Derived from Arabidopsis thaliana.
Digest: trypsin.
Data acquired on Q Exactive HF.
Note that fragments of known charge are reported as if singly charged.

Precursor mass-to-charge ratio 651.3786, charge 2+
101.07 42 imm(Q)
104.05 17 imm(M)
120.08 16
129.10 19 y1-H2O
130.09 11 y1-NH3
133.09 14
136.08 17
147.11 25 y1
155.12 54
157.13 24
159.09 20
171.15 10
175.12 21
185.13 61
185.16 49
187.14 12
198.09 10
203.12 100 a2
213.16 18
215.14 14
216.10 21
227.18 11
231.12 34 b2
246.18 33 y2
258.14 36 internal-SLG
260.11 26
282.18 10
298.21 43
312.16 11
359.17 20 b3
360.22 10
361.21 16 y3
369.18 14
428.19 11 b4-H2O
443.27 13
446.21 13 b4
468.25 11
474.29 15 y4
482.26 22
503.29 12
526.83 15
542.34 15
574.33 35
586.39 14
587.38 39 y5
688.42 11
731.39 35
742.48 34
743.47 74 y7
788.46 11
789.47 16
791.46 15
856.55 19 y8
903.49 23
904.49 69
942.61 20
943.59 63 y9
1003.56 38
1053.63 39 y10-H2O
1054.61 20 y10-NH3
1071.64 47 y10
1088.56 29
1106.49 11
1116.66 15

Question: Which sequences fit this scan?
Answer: VMQSLGVLLN(+0.98)VK
Probability correct: 0.98

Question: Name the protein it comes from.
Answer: Hsp70-Hsp90 organizing protein 1 (HOP1, Q9LNB6), residues 178 to 189; it is shared, with other genes numbering 1.

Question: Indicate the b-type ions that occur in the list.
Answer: b2, b3 and b4.

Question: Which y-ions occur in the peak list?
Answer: y1, y2, y3, y4, y5, y7, y8, y9 and y10.